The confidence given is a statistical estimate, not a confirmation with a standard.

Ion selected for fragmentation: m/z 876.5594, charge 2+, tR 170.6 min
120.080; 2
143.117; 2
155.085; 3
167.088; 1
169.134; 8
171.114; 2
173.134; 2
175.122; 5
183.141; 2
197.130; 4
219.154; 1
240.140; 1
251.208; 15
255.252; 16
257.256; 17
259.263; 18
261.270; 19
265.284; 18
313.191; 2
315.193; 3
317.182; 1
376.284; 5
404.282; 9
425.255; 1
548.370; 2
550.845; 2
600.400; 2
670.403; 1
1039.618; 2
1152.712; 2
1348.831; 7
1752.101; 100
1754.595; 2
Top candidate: [+304.2071]-VPVLGSLLNLPGIR
Certainty: 90%
Monoisotopic mass: 1751.0994 Da; Precursor mass error: +2.8 ppm; Intensity explained: 48%; Cleavages seen: 4 of 13; Protein's organism: Cricetulus griseus; Neutral mass: 1751.104 Da
Matched peaks: 175.122: y1; 376.284: a1; 404.282: b1; 425.255: y4-NH3; 600.400: b3; 1039.618: y10; 1152.712: y11; 1348.831: y13; 1752.101: parent

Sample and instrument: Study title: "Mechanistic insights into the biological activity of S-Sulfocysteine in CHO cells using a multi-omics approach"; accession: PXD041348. Sample organism: Cricetulus griseus. Cell pellets lysed in RIPA, reduced/alkylated, on-bead trypsin digestion (KingFisher), TMTpro 16plex labeling, mixed, high-pH reversed-phase fractionation; nanoLC on Aurora C18 column with timsTOF Pro in DDA-PASEF positive mode. Sample details: run type: fraction series; strain: CHO-K1 GS; material: cells; extract: tryptic peptides, high pH reversed-phase fraction; fraction: fraction 4. Digestion: trypsin. What were the spectra measured on? timsTOF Pro.